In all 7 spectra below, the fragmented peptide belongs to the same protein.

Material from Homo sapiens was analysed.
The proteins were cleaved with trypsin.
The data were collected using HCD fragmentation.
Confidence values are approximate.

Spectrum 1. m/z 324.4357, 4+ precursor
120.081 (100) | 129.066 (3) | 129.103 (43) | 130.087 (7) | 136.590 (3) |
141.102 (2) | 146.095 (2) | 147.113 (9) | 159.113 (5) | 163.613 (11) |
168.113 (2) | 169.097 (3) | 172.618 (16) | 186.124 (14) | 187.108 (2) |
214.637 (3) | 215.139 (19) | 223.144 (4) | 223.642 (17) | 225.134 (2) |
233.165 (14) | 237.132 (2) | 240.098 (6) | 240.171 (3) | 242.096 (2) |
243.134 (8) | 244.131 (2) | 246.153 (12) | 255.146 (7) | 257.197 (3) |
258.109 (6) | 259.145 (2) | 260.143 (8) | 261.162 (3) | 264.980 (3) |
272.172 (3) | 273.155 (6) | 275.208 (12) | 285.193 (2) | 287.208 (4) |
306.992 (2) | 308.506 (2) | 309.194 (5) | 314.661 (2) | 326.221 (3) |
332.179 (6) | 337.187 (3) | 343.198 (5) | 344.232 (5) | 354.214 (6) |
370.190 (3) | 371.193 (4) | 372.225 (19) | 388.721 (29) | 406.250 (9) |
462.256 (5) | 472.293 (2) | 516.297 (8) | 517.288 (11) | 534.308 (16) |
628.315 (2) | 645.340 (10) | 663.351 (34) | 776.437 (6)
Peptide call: GKSVFLEQMKK (99%)
Peak identities:
120.081 (100) immonium F | 129.066 (3) n/a | 129.103 (43) y1-H2O+ | 130.087 (7) y1-NH3+ | 136.590 (3) n/a |
141.102 (2) n/a | 146.095 (2) n/a | 147.113 (9) y1+ | 159.113 (5) int SV-CO | 163.613 (11) n/a |
168.113 (2) b2-H2O+ | 169.097 (3) b2-NH3+ | 172.618 (16) n/a | 186.124 (14) b2+ | 187.108 (2) int SV |
214.637 (3) n/a | 215.139 (19) int LE-CO | 223.144 (4) n/a | 223.642 (17) n/a | 225.134 (2) n/a |
233.165 (14) int FL-CO | 237.132 (2) n/a | 240.098 (6) int EQ-H2O | 240.171 (3) n/a | 242.096 (2) n/a |
243.134 (8) int LE | 244.131 (2) n/a | 246.153 (12) n/a | 255.146 (7) b3-H2O+ | 257.197 (3) y2-H2O+ |
258.109 (6) int EQ | 259.145 (2) y4-NH3++ | 260.143 (8) int MK | 261.162 (3) int FL | 264.980 (3) n/a |
272.172 (3) n/a | 273.155 (6) b3+ | 275.208 (12) y2+ | 285.193 (2) n/a | 287.208 (4) n/a |
306.992 (2) n/a | 308.506 (2) y7+++ | 309.194 (5) n/a | 314.661 (2) n/a | 326.221 (3) n/a |
332.179 (6) y5++ | 337.187 (3) n/a | 343.198 (5) n/a | 344.232 (5) a4+ | 354.214 (6) b4-H2O+ |
370.190 (3) n/a | 371.193 (4) int LEQ | 372.225 (19) b4+ | 388.721 (29) y6++ | 406.250 (9) y3+ |
462.256 (5) y7++ | 472.293 (2) n/a | 516.297 (8) y4-H2O+ | 517.288 (11) n/a | 534.308 (16) y4+ |
628.315 (2) n/a | 645.340 (10) y5-H2O+ | 663.351 (34) y5+ | 776.437 (6) y6+

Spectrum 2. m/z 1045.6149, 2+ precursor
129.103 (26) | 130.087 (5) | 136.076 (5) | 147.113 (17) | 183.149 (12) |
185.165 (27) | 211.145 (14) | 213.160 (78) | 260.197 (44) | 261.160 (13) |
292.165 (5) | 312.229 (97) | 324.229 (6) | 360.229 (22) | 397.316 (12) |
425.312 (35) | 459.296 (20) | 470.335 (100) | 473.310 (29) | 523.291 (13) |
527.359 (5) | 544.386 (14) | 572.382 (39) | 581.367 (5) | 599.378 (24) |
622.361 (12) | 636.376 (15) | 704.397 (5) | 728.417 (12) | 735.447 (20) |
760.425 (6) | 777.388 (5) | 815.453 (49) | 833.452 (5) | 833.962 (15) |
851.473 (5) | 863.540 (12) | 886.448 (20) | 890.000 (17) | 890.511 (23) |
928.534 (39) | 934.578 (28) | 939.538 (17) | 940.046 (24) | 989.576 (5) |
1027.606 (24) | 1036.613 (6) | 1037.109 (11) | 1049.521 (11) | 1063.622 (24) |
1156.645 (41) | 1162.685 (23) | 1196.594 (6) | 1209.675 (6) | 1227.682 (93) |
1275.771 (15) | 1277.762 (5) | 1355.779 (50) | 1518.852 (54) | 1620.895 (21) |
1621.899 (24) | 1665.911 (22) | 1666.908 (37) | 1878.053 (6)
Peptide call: IVVLFYKAEVLSEEPILK (99%)
Peak identities:
129.103 (26) y1-H2O+ | 130.087 (5) y1-NH3+ | 136.076 (5) immonium Y | 147.113 (17) y1+ | 183.149 (12) int PI-CO |
185.165 (27) a2+ | 211.145 (14) int PI | 213.160 (78) b2+ | 260.197 (44) y2+ | 261.160 (13) int LF |
292.165 (5) int YK | 312.229 (97) b3+ | 324.229 (6) int PIL | 360.229 (22) int VLF | 397.316 (12) a4+ |
425.312 (35) b4+ | 459.296 (20) int VVLF | 470.335 (100) y4+ | 473.310 (29) n/a | 523.291 (13) int VLFY |
527.359 (5) n/a | 544.386 (14) a5+ | 572.382 (39) b5+ | 581.367 (5) y5-H2O+ | 599.378 (24) y5+ |
622.361 (12) n/a | 636.376 (15) n/a | 704.397 (5) n/a | 728.417 (12) y6+ | 735.447 (20) b6+ |
760.425 (6) n/a | 777.388 (5) n/a | 815.453 (49) y7+ | 833.452 (5) y14++ | 833.962 (15) n/a |
851.473 (5) n/a | 863.540 (12) b7+ | 886.448 (20) n/a | 890.000 (17) y15++ | 890.511 (23) n/a |
928.534 (39) y8+ | 934.578 (28) b8+ | 939.538 (17) y16++ | 940.046 (24) y16++ 13C | 989.576 (5) n/a |
1027.606 (24) y9+ | 1036.613 (6) parent-H2O++ | 1037.109 (11) parent-NH3++ | 1049.521 (11) n/a | 1063.622 (24) b9+ |
1156.645 (41) y10+ | 1162.685 (23) b10+ | 1196.594 (6) n/a | 1209.675 (6) y11-H2O+ | 1227.682 (93) y11+ |
1275.771 (15) b11+ | 1277.762 (5) n/a | 1355.779 (50) y12+ | 1518.852 (54) y13+ | 1620.895 (21) b14+ |
1621.899 (24) b14+ 13C | 1665.911 (22) y14+ | 1666.908 (37) y14+ 13C | 1878.053 (6) y16+

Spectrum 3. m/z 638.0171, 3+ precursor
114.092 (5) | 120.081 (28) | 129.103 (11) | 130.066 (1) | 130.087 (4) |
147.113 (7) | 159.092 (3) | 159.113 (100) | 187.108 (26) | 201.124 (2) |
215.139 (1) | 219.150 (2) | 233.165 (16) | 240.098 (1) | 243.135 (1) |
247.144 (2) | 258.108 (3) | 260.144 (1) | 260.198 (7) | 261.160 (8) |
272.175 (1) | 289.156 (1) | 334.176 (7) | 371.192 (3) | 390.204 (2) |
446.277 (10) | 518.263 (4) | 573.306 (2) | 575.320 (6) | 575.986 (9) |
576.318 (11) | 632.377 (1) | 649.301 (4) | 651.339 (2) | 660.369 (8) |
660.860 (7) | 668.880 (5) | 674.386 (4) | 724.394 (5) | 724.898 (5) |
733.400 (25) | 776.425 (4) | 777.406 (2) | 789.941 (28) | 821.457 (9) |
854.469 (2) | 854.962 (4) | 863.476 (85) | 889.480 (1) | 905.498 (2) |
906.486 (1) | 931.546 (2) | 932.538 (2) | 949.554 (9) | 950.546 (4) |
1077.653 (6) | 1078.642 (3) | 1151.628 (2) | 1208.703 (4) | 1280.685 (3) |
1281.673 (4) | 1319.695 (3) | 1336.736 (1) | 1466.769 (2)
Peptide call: SVFLEQMKKFVEWLK (99%)
Peak identities:
114.092 (5) n/a | 120.081 (28) immonium F | 129.103 (11) y1-H2O+ | 130.066 (1) n/a | 130.087 (4) y1-NH3+ |
147.113 (7) y1+ | 159.092 (3) immonium W | 159.113 (100) a2+ | 187.108 (26) b2+ | 201.124 (2) n/a |
215.139 (1) int LE-CO | 219.150 (2) int VF-CO | 233.165 (16) int FL-CO | 240.098 (1) int EQ-H2O | 243.135 (1) int LE |
247.144 (2) int VF | 258.108 (3) int EQ | 260.144 (1) int MK | 260.198 (7) y2+ | 261.160 (8) int FL |
272.175 (1) n/a | 289.156 (1) n/a | 334.176 (7) b3+ | 371.192 (3) int LEQ | 390.204 (2) int FLE |
446.277 (10) y3+ | 518.263 (4) int FLEQ | 573.306 (2) n/a | 575.320 (6) y4+ | 575.986 (9) y13+++ |
576.318 (11) y13+++ 13C | 632.377 (1) n/a | 649.301 (4) n/a | 651.339 (2) n/a | 660.369 (8) b11-H2O++ |
660.860 (7) b11-NH3++ | 668.880 (5) y10++ | 674.386 (4) y5+ | 724.394 (5) y11-H2O++ | 724.898 (5) y11-H2O++ 13C |
733.400 (25) y11++ | 776.425 (4) n/a | 777.406 (2) n/a | 789.941 (28) y12++ | 821.457 (9) y6+ |
854.469 (2) y13-H2O++ | 854.962 (4) y13-NH3++ | 863.476 (85) y13++ | 889.480 (1) n/a | 905.498 (2) n/a |
906.486 (1) n/a | 931.546 (2) y7-H2O+ | 932.538 (2) n/a | 949.554 (9) y7+ | 950.546 (4) n/a |
1077.653 (6) y8+ | 1078.642 (3) n/a | 1151.628 (2) n/a | 1208.703 (4) n/a | 1280.685 (3) n/a |
1281.673 (4) n/a | 1319.695 (3) n/a | 1336.736 (1) n/a | 1466.769 (2) b12+

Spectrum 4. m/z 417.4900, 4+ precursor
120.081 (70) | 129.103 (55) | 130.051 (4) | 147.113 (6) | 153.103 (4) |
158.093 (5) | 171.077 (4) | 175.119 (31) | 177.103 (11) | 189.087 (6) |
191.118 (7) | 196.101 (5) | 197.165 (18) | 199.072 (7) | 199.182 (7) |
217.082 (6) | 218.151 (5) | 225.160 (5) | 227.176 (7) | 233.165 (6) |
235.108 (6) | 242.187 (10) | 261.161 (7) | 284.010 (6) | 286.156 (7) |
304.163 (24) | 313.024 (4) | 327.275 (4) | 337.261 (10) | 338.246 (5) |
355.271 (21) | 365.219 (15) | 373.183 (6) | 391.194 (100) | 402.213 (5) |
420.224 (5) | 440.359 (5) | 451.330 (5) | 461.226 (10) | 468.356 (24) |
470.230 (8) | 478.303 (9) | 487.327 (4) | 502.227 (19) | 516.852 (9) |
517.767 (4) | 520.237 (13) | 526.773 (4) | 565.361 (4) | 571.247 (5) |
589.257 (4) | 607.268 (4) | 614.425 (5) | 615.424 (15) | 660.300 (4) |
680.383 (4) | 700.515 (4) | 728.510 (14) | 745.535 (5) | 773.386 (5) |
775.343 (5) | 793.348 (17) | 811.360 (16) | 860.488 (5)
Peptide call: KLLLFLKGFSESER (90%)
Peak identities:
120.081 (70) immonium F | 129.103 (55) n/a | 130.051 (4) n/a | 147.113 (6) n/a | 153.103 (4) n/a |
158.093 (5) y1-NH3+ | 171.077 (4) n/a | 175.119 (31) y1+ | 177.103 (11) n/a | 189.087 (6) int SE-CO |
191.118 (7) n/a | 196.101 (5) y3++ | 197.165 (18) n/a | 199.072 (7) int SE-H2O | 199.182 (7) int LL-CO |
217.082 (6) int SE | 218.151 (5) n/a | 225.160 (5) b2-NH3+ | 227.176 (7) int LL | 233.165 (6) int LF-CO |
235.108 (6) int FS | 242.187 (10) b2+ | 261.161 (7) int LF | 284.010 (6) n/a | 286.156 (7) n/a |
304.163 (24) y2+ | 313.024 (4) n/a | 327.275 (4) a3+ | 337.261 (10) b3-H2O+ | 338.246 (5) b3-NH3+ |
355.271 (21) b3+ | 365.219 (15) n/a | 373.183 (6) y3-H2O+ | 391.194 (100) y3+ | 402.213 (5) n/a |
420.224 (5) int KGFS | 440.359 (5) a4+ | 451.330 (5) b4-NH3+ | 461.226 (10) y8-H2O++ | 468.356 (24) b4+ |
470.230 (8) y8++ | 478.303 (9) n/a | 487.327 (4) int LLLF | 502.227 (19) y4-H2O+ | 516.852 (9) n/a |
517.767 (4) y9-H2O++ | 520.237 (13) y4+ | 526.773 (4) y9++ | 565.361 (4) b10-H2O++ | 571.247 (5) n/a |
589.257 (4) y5-H2O+ | 607.268 (4) y5+ | 614.425 (5) n/a | 615.424 (15) b5+ | 660.300 (4) n/a |
680.383 (4) n/a | 700.515 (4) a6+ | 728.510 (14) b6+ | 745.535 (5) n/a | 773.386 (5) n/a |
775.343 (5) n/a | 793.348 (17) y7-H2O+ | 811.360 (16) y7+ | 860.488 (5) n/a

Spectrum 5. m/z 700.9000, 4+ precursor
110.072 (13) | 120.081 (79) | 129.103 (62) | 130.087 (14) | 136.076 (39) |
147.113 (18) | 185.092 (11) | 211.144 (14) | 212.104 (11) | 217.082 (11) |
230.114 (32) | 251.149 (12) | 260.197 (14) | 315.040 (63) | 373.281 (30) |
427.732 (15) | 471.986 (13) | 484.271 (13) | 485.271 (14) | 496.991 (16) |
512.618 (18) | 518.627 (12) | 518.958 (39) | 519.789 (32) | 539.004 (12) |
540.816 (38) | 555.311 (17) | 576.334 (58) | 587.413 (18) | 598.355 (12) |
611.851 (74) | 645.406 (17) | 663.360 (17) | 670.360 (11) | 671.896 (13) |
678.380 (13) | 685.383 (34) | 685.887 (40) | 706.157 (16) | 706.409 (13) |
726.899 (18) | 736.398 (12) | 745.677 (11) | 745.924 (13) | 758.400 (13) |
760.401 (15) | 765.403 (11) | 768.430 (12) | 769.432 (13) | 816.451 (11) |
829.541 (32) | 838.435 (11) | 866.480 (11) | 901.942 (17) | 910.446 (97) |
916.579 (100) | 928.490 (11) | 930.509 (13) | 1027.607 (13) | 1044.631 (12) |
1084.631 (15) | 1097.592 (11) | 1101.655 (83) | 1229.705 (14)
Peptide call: HLKQYSPLLAAFTTQGQSELTLLLK (99%)
Peak identities:
110.072 (13) immonium H | 120.081 (79) immonium F | 129.103 (62) y1-H2O+ | 130.087 (14) y1-NH3+ | 136.076 (39) immonium Y |
147.113 (18) y1+ | 185.092 (11) int SP | 211.144 (14) int PL | 212.104 (11) int TQ-H2O | 217.082 (11) int SE |
230.114 (32) int TQ | 251.149 (12) b2+ | 260.197 (14) y2+ | 315.040 (63) n/a | 373.281 (30) y3+ |
427.732 (15) b7++ | 471.986 (13) n/a | 484.271 (13) b8++ | 485.271 (14) n/a | 496.991 (16) n/a |
512.618 (18) n/a | 518.627 (12) n/a | 518.958 (39) n/a | 519.789 (32) n/a | 539.004 (12) n/a |
540.816 (38) b9++ | 555.311 (17) n/a | 576.334 (58) b10++ | 587.413 (18) y5+ | 598.355 (12) n/a |
611.851 (74) b11++ | 645.406 (17) n/a | 663.360 (17) n/a | 670.360 (11) b5+ | 671.896 (13) n/a |
678.380 (13) n/a | 685.383 (34) b12++ | 685.887 (40) b12++ 13C | 706.157 (16) n/a | 706.409 (13) n/a |
726.899 (18) b13-H2O++ | 736.398 (12) n/a | 745.677 (11) n/a | 745.924 (13) n/a | 758.400 (13) n/a |
760.401 (15) n/a | 765.403 (11) n/a | 768.430 (12) n/a | 769.432 (13) n/a | 816.451 (11) y15-H2O++ |
829.541 (32) y7+ | 838.435 (11) n/a | 866.480 (11) n/a | 901.942 (17) n/a | 910.446 (97) n/a |
916.579 (100) y8+ | 928.490 (11) n/a | 930.509 (13) n/a | 1027.607 (13) y9-NH3+ | 1044.631 (12) y9+ |
1084.631 (15) y10-NH3+ | 1097.592 (11) n/a | 1101.655 (83) y10+ | 1229.705 (14) y11+

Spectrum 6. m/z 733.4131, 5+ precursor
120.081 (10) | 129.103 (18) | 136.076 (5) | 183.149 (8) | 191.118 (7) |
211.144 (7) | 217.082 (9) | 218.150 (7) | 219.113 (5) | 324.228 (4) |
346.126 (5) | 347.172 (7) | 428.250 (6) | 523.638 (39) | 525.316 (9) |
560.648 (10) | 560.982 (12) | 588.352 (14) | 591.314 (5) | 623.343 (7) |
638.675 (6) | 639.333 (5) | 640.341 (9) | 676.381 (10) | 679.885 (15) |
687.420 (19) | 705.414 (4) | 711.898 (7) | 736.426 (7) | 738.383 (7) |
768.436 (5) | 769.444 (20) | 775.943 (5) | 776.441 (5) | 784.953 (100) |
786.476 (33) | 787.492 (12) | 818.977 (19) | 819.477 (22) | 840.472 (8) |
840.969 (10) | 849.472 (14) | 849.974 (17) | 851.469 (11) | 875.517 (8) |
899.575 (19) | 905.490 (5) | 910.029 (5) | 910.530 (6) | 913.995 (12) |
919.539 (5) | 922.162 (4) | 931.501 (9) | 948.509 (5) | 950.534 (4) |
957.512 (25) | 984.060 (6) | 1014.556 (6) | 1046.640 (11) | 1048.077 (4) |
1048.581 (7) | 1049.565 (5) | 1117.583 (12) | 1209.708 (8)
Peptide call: AFQKIVVLFYKAEVLSEEPILKWYKDAHVAK (99%)
Peak identities:
120.081 (10) immonium F | 129.103 (18) y1-H2O+ | 136.076 (5) immonium Y | 183.149 (8) int PI-CO | 191.118 (7) a2+ |
211.144 (7) int PI | 217.082 (9) int SE | 218.150 (7) y2+ | 219.113 (5) b2+ | 324.228 (4) int PIL |
346.126 (5) int SEE | 347.172 (7) b3+ | 428.250 (6) int KAEV | 523.638 (39) y13+++ | 525.316 (9) y5+ |
560.648 (10) n/a | 560.982 (12) n/a | 588.352 (14) b5+ | 591.314 (5) n/a | 623.343 (7) y10++ |
638.675 (6) y16+++ | 639.333 (5) n/a | 640.341 (9) y6+ | 676.381 (10) n/a | 679.885 (15) y11++ |
687.420 (19) b6+ | 705.414 (4) n/a | 711.898 (7) n/a | 736.426 (7) y12++ | 738.383 (7) n/a |
768.436 (5) y7+ | 769.444 (20) b13++ | 775.943 (5) y13-H2O++ | 776.441 (5) y13-NH3++ | 784.953 (100) y13++ |
786.476 (33) n/a | 787.492 (12) n/a | 818.977 (19) b14++ | 819.477 (22) b14++ 13C | 840.472 (8) y14-H2O++ |
840.969 (10) y14-NH3++ | 849.472 (14) y14++ | 849.974 (17) y14++ 13C | 851.469 (11) n/a | 875.517 (8) b15++ |
899.575 (19) b8+ | 905.490 (5) y15-NH3++ | 910.029 (5) b16-H2O++ | 910.530 (6) b16-NH3++ | 913.995 (12) y15++ |
919.539 (5) n/a | 922.162 (4) y23+++ | 931.501 (9) y8+ | 948.509 (5) y16-H2O++ | 950.534 (4) n/a |
957.512 (25) y16++ | 984.060 (6) n/a | 1014.556 (6) n/a | 1046.640 (11) b9+ | 1048.077 (4) b18++ |
1048.581 (7) b18++ 13C | 1049.565 (5) n/a | 1117.583 (12) y9+ | 1209.708 (8) b10+

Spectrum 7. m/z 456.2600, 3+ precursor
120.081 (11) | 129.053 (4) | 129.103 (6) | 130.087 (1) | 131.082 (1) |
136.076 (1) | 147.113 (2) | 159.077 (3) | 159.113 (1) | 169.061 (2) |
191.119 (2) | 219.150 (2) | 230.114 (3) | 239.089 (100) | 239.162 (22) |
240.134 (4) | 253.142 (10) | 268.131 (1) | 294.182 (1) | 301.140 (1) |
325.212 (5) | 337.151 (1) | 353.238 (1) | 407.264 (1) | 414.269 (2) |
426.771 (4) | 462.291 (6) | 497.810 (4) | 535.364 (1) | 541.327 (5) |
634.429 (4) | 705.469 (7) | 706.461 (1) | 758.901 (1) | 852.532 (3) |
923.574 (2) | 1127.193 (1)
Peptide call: EGVSAAFAVKLFK (90%)
Peak identities:
120.081 (11) immonium F | 129.053 (4) n/a | 129.103 (6) y1-H2O+ | 130.087 (1) y1-NH3+ | 131.082 (1) n/a |
136.076 (1) n/a | 147.113 (2) y1+ | 159.077 (3) a2+ | 159.113 (1) n/a | 169.061 (2) b2-H2O+ |
191.119 (2) n/a | 219.150 (2) n/a | 230.114 (3) int SAA | 239.089 (100) n/a | 239.162 (22) n/a |
240.134 (4) n/a | 253.142 (10) n/a | 268.131 (1) b3-H2O+ | 294.182 (1) y2+ | 301.140 (1) n/a |
325.212 (5) n/a | 337.151 (1) n/a | 353.238 (1) y6++ | 407.264 (1) y3+ | 414.269 (2) n/a |
426.771 (4) y7++ | 462.291 (6) y8++ | 497.810 (4) y9++ | 535.364 (1) y4+ | 541.327 (5) y10++ |
634.429 (4) y5+ | 705.469 (7) y6+ | 706.461 (1) n/a | 758.901 (1) n/a | 852.532 (3) y7+ |
923.574 (2) y8+ | 1127.193 (1) n/a

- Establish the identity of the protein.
  eIF5-mimic protein 2 (BZW1, Q7L1Q6).

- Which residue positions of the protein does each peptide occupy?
  KLLLFLKGFSESER (134-147), EGVSAAFAVKLFK (179-191), HLKQYSPLLAAFTTQGQSELTLLLK (320-344), AFQKIVVLFYKAEVLSEEPILKWYKDAHVAK (358-388), IVVLFYKAEVLSEEPILK (362-379), GKSVFLEQMKK (389-399), SVFLEQMKKFVEWLK (391-405).

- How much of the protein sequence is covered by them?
  Sequence coverage is 24% (100 of 419 residues).